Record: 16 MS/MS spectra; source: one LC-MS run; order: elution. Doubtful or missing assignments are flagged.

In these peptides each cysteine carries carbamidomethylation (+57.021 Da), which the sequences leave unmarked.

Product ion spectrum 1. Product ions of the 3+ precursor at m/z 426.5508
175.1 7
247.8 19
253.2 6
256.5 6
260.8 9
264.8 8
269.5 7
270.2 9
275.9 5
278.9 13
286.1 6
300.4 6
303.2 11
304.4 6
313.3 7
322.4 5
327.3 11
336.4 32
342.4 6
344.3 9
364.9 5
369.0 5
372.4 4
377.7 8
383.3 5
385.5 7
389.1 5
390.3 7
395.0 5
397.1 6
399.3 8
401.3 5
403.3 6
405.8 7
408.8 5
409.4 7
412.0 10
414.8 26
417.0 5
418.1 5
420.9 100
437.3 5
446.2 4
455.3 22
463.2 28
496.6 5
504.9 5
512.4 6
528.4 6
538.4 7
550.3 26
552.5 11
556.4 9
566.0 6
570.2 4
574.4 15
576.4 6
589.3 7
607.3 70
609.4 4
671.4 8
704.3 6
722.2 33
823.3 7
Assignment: IRGKTDGSCQR (0.99)
Molecular formula: C49H88N20O18S
Precursor error: -0.0 ppm
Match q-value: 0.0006
Source protein: Stromal cell-derived factor 2-like protein 1 (SDF2L1, A0A6J0V5G3)
Protein positions: 90-100
Fragment annotation: 175.1 = y1, 303.2 = y2, 463.2 = y3, 550.3 = y4, 607.3 = y5, 722.2 = y6, 823.3 = y7, 412.0 = y7^2+, 504.9 = y9^2+, 270.2 = b2, 455.3 = b4, 556.4 = b5, 278.9 = b5^2+, 671.4 = b6, 336.4 = b6^2+, 364.9 = b7^2+, 552.5 = b10^2+, 446.2 = y3-NH3, 253.2 = b2-NH3, 437.3 = b4-H2O, 538.4 = b5-H2O, 399.3 = b8-H2O^2+, 327.3 = b3 or b6-H2O^2+, 420.9 = precursor-H2O^3+

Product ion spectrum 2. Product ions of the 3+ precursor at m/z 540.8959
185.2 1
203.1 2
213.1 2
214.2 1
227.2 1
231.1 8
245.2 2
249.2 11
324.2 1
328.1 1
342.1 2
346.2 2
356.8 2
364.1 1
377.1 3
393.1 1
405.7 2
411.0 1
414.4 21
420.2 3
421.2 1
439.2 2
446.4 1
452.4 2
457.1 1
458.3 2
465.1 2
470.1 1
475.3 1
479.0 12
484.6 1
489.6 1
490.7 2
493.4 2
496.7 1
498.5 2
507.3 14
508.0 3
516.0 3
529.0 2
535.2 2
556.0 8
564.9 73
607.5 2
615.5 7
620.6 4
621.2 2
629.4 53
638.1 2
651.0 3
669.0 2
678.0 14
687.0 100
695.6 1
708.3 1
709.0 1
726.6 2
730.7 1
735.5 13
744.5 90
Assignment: none found

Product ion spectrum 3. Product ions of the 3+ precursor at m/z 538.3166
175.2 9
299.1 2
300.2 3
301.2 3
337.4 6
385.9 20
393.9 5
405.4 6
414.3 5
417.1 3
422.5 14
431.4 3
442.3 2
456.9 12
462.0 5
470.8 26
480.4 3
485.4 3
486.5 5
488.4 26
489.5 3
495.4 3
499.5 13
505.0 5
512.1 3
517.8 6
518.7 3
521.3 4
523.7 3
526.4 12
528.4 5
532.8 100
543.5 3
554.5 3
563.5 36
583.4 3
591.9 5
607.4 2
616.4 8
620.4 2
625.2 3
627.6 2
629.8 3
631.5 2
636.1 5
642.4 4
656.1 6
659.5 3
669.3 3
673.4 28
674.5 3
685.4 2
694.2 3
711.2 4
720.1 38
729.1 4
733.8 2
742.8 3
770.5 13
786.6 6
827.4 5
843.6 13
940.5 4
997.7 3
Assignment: no peptide assigned

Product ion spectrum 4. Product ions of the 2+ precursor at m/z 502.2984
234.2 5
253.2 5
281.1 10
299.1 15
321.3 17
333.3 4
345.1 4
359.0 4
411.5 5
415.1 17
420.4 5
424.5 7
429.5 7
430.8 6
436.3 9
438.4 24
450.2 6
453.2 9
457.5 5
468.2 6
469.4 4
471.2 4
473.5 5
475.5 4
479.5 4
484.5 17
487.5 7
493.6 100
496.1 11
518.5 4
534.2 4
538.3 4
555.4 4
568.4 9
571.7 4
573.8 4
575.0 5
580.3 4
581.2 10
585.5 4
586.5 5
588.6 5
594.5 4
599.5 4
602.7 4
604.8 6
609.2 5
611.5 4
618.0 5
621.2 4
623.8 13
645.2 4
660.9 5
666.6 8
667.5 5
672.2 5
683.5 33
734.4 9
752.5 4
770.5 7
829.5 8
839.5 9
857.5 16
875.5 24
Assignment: LRLGKDSSK (0.85)
Molecular formula: C42H78N14O14
Precursor error: +0.1 ppm
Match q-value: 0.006
Source protein: Myelin protein P0 (MPZ, A0A6J0U461)
Protein positions: 202-210
Fragment annotation: 234.2 = y2, 321.3 = y3, 436.3 = y4, 734.4 = y7, 568.4 = b5, 683.5 = b6, 770.5 = b7, 857.5 = b8, 253.2 = b2-NH3, 752.5 = b7-H2O, 839.5 = b8-H2O, 829.5 = a8, 493.6 = precursor-H2O^2+

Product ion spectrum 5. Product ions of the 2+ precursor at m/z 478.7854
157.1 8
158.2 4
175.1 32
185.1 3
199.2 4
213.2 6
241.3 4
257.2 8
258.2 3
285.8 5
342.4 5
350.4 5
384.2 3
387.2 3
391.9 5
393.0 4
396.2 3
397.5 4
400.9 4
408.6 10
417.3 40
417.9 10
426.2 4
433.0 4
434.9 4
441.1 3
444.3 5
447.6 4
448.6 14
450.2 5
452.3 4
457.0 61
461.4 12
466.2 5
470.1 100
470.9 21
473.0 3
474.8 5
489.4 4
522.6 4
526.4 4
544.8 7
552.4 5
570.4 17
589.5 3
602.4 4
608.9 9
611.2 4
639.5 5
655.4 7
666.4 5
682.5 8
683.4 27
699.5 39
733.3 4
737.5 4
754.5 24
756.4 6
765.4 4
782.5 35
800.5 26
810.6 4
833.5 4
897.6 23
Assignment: RTPNTLVR (0.90)
Molecular formula: C40H73N15O12
Precursor error: -0.1 ppm
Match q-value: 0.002
Source protein: Septin-9 isoform X1 (SEPTIN9, A0A6J0T3T9)
Protein positions: 49-56
Fragment annotation: 175.1 = y1, 387.2 = y3, 602.4 = y5, 699.5 = y6, 800.5 = y7, 570.4 = b5, 683.4 = b6, 782.5 = b7, 157.1 = y1-H2O, 257.2 = y2-NH3, 682.5 = y6-NH3, 452.3 = b4-NH3, 552.4 = b5-H2O, 666.4 = b6-NH3, 765.4 = b7-NH3, 655.4 = a6, 754.5 = a7, 470.1 = precursor-H2O^2+

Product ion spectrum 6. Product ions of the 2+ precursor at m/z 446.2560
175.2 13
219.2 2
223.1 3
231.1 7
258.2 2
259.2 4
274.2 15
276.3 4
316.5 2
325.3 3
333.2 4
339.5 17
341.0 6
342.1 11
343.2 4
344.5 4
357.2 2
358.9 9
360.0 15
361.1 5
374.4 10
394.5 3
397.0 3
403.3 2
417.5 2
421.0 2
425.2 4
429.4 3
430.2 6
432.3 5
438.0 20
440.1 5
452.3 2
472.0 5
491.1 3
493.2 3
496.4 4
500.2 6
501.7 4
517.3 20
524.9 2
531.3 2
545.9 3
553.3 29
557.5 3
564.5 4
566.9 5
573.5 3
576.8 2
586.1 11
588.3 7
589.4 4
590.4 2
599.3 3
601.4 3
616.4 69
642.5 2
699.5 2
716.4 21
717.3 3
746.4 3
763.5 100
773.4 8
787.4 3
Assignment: unknown

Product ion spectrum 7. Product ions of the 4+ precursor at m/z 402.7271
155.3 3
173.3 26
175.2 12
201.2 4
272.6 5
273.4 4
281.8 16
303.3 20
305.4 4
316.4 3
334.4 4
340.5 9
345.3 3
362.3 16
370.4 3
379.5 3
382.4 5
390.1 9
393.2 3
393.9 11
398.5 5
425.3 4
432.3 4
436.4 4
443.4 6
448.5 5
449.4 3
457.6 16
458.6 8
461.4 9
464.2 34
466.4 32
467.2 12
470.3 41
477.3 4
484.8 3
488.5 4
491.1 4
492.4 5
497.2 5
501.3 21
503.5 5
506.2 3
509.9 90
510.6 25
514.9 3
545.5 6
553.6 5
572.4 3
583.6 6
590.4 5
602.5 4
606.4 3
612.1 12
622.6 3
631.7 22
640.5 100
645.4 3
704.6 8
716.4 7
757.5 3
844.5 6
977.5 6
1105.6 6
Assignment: not identified

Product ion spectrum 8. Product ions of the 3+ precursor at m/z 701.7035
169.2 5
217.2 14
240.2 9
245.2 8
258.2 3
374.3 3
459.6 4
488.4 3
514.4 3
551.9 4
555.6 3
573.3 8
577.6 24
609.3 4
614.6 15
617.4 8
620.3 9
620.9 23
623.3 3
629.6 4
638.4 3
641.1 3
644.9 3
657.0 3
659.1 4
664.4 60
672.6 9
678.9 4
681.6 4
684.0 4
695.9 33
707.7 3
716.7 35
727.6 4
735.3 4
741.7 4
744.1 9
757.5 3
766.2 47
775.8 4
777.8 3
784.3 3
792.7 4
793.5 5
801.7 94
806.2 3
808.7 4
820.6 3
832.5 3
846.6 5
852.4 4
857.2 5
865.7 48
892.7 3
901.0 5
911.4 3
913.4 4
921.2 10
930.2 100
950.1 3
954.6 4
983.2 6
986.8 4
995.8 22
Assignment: unidentified

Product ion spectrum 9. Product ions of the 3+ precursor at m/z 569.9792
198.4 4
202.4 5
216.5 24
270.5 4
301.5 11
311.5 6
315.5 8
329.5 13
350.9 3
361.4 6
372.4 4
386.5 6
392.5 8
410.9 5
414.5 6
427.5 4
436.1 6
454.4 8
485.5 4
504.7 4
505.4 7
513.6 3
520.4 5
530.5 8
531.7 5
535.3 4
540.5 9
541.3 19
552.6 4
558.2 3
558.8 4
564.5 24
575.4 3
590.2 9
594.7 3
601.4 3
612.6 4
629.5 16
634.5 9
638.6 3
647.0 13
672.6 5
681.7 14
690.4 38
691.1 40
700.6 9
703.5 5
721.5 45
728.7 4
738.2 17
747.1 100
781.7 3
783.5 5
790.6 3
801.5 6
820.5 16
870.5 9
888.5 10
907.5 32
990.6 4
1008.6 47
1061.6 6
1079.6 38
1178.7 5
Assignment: unidentified

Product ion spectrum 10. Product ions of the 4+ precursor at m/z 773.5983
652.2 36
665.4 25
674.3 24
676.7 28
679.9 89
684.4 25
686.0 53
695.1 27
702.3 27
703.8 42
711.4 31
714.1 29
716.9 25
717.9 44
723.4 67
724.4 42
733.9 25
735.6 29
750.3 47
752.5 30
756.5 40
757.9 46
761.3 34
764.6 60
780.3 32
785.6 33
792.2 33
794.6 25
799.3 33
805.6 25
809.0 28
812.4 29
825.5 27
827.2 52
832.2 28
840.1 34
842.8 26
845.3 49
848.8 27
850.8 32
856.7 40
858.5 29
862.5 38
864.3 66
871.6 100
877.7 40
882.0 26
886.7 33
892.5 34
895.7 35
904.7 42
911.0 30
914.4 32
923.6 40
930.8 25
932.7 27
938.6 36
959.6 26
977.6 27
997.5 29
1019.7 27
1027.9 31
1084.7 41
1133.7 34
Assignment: SRSDNSSHPQKDEGDSPETIVSSGNVTSSS (0.55)
Fragment annotation: 825.5 = y9, 977.6 = b18^2+, 1027.9 = b19^2+, 1084.7 = b20^2+

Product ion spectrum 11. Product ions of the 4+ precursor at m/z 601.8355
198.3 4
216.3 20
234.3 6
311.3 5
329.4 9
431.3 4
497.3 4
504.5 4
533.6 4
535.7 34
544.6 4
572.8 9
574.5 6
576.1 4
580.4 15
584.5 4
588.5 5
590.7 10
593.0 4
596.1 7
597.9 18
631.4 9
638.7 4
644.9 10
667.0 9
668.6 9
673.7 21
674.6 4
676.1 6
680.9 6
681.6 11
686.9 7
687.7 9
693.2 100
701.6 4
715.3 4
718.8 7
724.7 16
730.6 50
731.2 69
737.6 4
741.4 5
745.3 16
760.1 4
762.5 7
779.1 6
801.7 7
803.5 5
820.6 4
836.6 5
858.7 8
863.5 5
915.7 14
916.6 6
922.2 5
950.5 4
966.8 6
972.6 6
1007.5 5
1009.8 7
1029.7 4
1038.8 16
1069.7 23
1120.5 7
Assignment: unknown

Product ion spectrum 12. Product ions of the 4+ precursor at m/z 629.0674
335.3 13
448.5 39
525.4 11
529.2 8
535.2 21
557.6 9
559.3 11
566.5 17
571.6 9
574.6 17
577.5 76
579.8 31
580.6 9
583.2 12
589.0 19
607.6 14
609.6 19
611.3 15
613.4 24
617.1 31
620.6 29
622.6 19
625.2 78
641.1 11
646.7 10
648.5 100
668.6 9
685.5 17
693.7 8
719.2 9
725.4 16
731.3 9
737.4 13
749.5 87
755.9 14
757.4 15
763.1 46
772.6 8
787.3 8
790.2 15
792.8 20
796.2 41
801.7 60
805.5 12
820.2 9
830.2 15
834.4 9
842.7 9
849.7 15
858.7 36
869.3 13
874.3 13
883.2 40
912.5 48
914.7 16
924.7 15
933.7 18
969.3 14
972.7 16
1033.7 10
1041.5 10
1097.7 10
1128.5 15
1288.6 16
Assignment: none found

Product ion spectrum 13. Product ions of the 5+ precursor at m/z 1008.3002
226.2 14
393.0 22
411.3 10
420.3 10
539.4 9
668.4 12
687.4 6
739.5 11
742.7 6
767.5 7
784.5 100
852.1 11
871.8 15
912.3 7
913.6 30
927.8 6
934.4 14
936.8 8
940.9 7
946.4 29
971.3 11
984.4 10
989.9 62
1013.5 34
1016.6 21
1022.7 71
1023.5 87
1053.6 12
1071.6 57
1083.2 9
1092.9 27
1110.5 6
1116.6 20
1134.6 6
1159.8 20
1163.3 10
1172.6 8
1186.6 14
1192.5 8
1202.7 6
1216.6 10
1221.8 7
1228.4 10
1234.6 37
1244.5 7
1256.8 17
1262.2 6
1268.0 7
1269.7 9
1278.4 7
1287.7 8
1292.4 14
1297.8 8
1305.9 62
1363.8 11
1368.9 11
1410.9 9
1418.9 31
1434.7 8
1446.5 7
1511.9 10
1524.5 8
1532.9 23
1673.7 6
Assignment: none found

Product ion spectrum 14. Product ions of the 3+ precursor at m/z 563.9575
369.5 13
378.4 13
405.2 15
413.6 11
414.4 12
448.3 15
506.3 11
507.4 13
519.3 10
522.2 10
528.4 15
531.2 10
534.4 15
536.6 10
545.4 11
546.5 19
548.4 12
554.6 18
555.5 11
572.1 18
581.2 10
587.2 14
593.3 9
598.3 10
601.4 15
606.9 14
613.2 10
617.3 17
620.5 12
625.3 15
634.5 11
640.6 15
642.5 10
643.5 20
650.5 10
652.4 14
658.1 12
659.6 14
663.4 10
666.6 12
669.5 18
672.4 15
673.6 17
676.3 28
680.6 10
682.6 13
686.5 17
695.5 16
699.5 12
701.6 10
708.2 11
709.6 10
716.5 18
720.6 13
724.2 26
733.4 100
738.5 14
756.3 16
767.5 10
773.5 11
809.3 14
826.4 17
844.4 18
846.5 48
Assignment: QVKESNSALGIDCLR (0.95)
Molecular formula: C69H120N22O25S
Precursor error: -0.5 ppm
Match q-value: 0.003
Source protein: T-complex protein 1 subunit epsilon (CCT5, A0A6J0V848)
Protein positions: 481-495
Fragment annotation: 448.3 = y3, 676.3 = y5, 733.4 = y6, 846.5 = y7, 686.5 = b6, 844.4 = b8

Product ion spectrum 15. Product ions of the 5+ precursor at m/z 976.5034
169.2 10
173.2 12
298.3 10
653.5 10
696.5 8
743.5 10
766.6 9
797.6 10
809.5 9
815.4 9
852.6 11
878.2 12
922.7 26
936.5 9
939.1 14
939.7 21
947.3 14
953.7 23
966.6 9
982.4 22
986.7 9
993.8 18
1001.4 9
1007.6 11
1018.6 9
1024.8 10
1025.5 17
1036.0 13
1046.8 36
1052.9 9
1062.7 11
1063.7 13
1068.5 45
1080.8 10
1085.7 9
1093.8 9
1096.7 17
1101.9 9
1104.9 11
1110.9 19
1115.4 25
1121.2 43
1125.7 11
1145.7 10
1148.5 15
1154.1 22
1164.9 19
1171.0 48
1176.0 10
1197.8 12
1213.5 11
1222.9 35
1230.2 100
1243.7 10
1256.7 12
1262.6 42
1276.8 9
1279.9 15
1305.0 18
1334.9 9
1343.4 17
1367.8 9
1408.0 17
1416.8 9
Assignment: no peptide assigned

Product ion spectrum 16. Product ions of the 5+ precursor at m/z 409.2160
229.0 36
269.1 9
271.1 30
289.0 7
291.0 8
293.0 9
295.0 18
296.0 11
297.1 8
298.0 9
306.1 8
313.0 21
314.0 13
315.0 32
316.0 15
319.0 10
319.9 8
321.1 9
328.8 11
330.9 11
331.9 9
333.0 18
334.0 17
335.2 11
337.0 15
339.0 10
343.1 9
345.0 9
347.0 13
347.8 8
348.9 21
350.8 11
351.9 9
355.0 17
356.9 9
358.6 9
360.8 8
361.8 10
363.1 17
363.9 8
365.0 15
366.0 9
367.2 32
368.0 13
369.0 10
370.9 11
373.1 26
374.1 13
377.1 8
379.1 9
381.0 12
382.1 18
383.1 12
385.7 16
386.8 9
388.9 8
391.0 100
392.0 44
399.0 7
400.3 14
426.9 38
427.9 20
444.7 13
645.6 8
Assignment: unidentified

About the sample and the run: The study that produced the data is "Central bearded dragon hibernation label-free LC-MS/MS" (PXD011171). This one is from Pogona vitticeps. The proteins underwent trypsin digestion. Source instrument: Orbitrap Fusion Lumos. Fragments were measured at unit resolution, so match them within 0.5 m/z.